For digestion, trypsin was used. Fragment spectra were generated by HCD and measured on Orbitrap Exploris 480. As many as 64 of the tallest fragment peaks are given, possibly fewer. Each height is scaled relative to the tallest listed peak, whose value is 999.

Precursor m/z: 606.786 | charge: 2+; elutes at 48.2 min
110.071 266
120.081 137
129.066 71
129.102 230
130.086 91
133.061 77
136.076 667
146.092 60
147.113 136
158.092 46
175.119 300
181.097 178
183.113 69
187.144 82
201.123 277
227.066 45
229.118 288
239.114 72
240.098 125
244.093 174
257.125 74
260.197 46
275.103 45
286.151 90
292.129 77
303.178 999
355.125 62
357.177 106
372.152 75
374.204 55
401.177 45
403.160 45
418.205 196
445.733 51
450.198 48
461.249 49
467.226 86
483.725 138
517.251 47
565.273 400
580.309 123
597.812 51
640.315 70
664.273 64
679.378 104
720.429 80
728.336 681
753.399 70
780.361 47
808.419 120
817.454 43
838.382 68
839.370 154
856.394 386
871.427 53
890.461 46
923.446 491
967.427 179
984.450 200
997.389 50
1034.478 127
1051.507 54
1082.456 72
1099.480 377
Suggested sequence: IDQQYFDQR - 99%
Chemical formula: C53H77N15O18
Calculated mass: 1211.5571 Da
Annotated peaks: immonium F (120.08) | immonium Y (136.08) | y1-NH3 (158.09) | y1 (175.12) | a2 (201.12) | b2 (229.12) | int(DQ) (244.09) | int(QQ) (257.13) | y2-NH3 (286.15) | int(QY) (292.13) | y2 (303.18) | b3 (357.18) | int(DQQ) (372.15) | y3-NH3 (401.18) | y3 (418.21) | b4-H2O (467.23) | y7-H2O++ (483.73) | y4 (565.27) | y5 (728.34) | y6-H2O (838.38) | y6-NH3 (839.37) | y6 (856.39) | y7-NH3 (967.43) | y7 (984.45) | y8-NH3 (1082.46) | y8 (1099.48)